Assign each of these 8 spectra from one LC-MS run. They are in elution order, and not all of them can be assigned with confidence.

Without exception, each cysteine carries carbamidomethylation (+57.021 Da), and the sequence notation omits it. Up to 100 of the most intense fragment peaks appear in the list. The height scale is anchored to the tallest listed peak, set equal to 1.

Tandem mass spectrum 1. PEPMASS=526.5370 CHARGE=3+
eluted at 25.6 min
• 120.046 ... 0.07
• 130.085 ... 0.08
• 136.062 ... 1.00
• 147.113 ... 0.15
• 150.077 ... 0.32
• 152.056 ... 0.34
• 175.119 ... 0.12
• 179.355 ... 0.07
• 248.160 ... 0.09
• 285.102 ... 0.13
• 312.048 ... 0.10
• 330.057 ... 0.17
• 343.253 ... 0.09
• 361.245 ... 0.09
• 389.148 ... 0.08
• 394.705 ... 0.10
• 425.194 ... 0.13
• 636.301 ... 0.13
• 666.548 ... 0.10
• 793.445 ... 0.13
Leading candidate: M(+15.99)HSTGTGS(+79.97)SCDLTK
Confidence in the match: 30%
Could also be: M(+15.99)HS(+79.97)TGTGSSCDLTK, 20%; M(+15.99)HSTGTGSS(+79.97)CDLTK, 15%; M(+15.99)HSTGT(+79.97)GSSCDLTK, 10%
The fragments leave the site open.
Ions assigned (top candidate): 120.046 = a1, 130.085 = y1-NH3, 147.113 = y1, 248.160 = y2, 285.102 = b2, 361.245 = y3, 389.148 = internal CDL, 425.194 = y8-H3PO4^2, 636.301 = y5

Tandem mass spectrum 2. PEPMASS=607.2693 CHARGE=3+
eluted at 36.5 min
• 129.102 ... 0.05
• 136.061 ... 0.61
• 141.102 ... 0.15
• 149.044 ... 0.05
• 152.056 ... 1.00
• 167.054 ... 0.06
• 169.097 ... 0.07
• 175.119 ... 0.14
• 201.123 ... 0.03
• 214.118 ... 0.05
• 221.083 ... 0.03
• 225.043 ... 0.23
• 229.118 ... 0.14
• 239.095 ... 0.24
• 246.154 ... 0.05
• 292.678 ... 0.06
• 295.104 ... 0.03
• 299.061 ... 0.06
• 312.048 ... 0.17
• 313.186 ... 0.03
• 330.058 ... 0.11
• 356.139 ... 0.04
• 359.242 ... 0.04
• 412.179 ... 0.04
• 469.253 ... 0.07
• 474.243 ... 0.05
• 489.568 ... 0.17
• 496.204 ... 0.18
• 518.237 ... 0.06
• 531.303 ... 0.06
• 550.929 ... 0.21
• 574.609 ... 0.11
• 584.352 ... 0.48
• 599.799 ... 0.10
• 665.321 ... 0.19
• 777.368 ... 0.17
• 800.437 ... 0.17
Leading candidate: APSHMSSSHS(+79.97)FPQLAR
Confidence in the match: 99%
Could also be: nothing close
Mods: phosphorylation on S10 | Error: -0.7 ppm | Matched intensity: 38% | Cleavages seen: 6 of 15
Ions assigned: 141.102 = a2, 169.097 = b2, 175.119 = y1, 246.154 = y2, 292.678 = y5^2, 313.186 = internal QLA, 356.139 = internal SHM, 359.242 = y3, 469.253 = y8-H3PO4^2, 496.204 = b10-H3PO4^2, 518.237 = y8^2, 574.609 = precursor-H3PO4^3, 584.352 = y5, 599.799 = y11-H3PO4^2, 665.321 = y12-H3PO4^2, 777.368 = y14-H3PO4^2, 800.437 = y7-H3PO4

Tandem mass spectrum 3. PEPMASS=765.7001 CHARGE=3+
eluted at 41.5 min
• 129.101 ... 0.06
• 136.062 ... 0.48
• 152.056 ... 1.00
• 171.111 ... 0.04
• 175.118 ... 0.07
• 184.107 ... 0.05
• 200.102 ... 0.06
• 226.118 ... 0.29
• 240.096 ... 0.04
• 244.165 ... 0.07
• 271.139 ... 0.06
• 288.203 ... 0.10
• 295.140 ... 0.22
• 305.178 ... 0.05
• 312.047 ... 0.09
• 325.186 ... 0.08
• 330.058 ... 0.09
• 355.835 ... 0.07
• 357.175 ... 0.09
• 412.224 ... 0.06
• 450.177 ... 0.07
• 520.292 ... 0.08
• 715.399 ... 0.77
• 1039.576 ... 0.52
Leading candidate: STSVSSQAAQAAS(+79.97)PQVPATTTPK
Confidence in the match: 15%
Could also be: S(+79.97)TSVSSQAAQAASPQVPATTTPK, 15%; STS(+79.97)VSSQAAQAASPQVPATTTPK, 5%; STSVS(+79.97)SQAAQAASPQVPATTTPK, 5%
The fragments leave the site open.
Ions assigned (top candidate): 129.101 = y1-H2O, 244.165 = y2, 271.139 = internal QAA, 325.186 = internal PQV, 357.175 = b4-H2O, 520.292 = y10^2, 715.399 = y7, 1039.576 = y10

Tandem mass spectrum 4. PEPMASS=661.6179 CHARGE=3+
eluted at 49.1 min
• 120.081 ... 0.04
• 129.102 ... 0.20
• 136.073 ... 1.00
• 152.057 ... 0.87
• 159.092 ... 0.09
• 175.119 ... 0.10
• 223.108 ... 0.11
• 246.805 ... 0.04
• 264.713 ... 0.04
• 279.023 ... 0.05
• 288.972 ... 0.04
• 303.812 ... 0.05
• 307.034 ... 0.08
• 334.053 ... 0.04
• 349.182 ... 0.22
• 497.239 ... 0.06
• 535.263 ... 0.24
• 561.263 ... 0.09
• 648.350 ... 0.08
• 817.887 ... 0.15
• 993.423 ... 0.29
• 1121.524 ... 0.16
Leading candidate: YSS(+79.97)TETLKDDDLWSSR
Confidence in the match: 45%
Could also be: YSST(+79.97)ETLKDDDLWSSR, 30%; YSSTET(+79.97)LKDDDLWSSR, 10%
The fragments leave the site open.
Ions assigned (top candidate): 136.073 = imm. Y, 159.092 = imm. W, 175.119 = y1, 223.108 = a2, 349.182 = y3, 535.263 = y4, 561.263 = y9^2, 648.350 = y5, 817.887 = y14-H3PO4^2, 993.423 = y8, 1121.524 = y9

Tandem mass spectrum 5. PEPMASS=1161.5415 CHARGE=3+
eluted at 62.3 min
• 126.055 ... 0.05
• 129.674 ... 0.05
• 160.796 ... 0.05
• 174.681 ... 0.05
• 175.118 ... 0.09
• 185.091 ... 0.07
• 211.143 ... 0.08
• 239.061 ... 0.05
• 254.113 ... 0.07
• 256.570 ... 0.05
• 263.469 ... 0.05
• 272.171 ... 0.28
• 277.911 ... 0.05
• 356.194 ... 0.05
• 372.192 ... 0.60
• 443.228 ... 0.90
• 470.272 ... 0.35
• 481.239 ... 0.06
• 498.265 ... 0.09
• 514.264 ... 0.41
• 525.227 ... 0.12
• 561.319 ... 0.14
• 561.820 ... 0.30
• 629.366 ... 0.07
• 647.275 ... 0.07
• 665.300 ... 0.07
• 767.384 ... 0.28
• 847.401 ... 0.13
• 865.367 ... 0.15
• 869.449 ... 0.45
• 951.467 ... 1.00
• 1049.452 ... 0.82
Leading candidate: (-17.03)-QFIAAQNLGPASGHGTPASSPSSSSLPSPMS(+79.97)PTPR
Confidence in the match: 85%
Could also be: nothing close
Mods: cyclisation to pyroglutamate on the N-terminus and phosphorylation on S31 | Error: +1.5 ppm | Matched intensity: 76% | Cleavages seen: 9 of 34
Ions assigned: 175.118 = y1, 185.091 = internal SP, 211.143 = internal LP, 272.171 = y2, 356.194 = y3-NH3, 372.192 = b3, 443.228 = b4, 470.272 = y4, 514.264 = b5, 525.227 = y9^2, 865.367 = y7, 869.449 = b8, 951.467 = y9-H3PO4, 1049.452 = y9

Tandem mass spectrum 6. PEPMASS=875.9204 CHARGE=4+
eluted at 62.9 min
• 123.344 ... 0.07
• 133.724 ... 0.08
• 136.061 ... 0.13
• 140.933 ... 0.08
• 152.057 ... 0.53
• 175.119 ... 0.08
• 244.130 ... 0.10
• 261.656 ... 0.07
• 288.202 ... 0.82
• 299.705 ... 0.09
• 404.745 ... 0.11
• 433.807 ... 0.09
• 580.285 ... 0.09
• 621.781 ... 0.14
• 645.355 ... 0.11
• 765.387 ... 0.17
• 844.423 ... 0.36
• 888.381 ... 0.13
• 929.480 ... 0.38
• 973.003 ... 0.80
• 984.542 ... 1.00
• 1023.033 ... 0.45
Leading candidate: EVS(+79.97)SRPST(+79.97)PGLSVVSGISATSEDIPNKIEDLR
Confidence in the match: 15%
Could also be: EVSSRPST(+79.97)PGLS(+79.97)VVSGISATSEDIPNKIEDLR, 15%; EVSS(+79.97)RPST(+79.97)PGLSVVSGISATSEDIPNKIEDLR, 15%; EVSSRPS(+79.97)T(+79.97)PGLSVVSGISATSEDIPNKIEDLR, 15%
The fragments leave the site open.
Ions assigned (top candidate): 175.119 = y1, 244.130 = internal VSG, 288.202 = y2, 645.355 = y5, 765.387 = y13^2, 844.423 = y15^2, 929.480 = y17^2, 973.003 = y18^2, 984.542 = y8

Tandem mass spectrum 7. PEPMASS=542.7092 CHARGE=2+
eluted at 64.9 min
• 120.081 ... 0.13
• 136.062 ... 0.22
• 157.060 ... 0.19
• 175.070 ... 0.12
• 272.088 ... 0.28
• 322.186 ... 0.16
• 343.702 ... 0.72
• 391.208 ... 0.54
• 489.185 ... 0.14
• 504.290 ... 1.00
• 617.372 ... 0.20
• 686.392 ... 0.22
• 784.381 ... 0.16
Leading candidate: SDS(+79.97)LLS(+79.97)FR
Confidence in the match: 85%
Could also be: S(+79.97)DSLLS(+79.97)FR, 15%
The fragments leave the site open.
Mods: phosphorylation on S3 and phosphorylation on S6 | Error: -0.1 ppm | Matched intensity: 67% | Cleavages seen: 2 of 7
Ions assigned (top candidate): 120.081 = imm. F, 175.070 = a2, 272.088 = b3-H3PO4, 322.186 = y2, 391.208 = y3-H3PO4, 489.185 = y3, 504.290 = y4-H3PO4, 617.372 = y5-H3PO4, 784.381 = y6-H3PO4

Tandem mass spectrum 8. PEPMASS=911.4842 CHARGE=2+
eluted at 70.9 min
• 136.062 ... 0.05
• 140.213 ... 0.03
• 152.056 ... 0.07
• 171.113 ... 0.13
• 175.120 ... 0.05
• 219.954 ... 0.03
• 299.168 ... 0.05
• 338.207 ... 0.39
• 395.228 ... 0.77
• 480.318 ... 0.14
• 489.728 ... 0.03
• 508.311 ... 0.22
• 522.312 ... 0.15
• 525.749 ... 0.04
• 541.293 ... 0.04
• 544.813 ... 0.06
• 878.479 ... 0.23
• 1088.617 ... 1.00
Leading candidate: (-17.03)-QLLGLQPISTVS(+79.97)PLHR
Confidence in the match: 70%
Could also be: (-17.03)-QLLGLQPIST(+79.97)VSPLHR, 10%; (-17.03)-QLLGLQPIS(+79.97)TVSPLHR, 5%
The fragments leave the site open.
Ions assigned (top candidate): 171.113 = internal LG, 175.120 = y1, 299.168 = internal GLQ, 338.207 = b3, 395.228 = b4, 480.318 = a5, 508.311 = b5, 522.312 = y4, 544.813 = y10-H3PO4^2, 878.479 = y8-H3PO4, 1088.617 = y10-H3PO4

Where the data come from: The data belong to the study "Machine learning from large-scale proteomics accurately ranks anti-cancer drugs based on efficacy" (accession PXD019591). Taxon: Homo sapiens. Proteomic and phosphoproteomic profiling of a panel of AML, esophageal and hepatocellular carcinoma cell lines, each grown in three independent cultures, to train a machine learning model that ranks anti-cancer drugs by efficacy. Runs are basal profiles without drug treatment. Sample conditions: material: cancer cell line. The sample was digested using trypsin. Instrument for these spectra: Q Exactive Plus.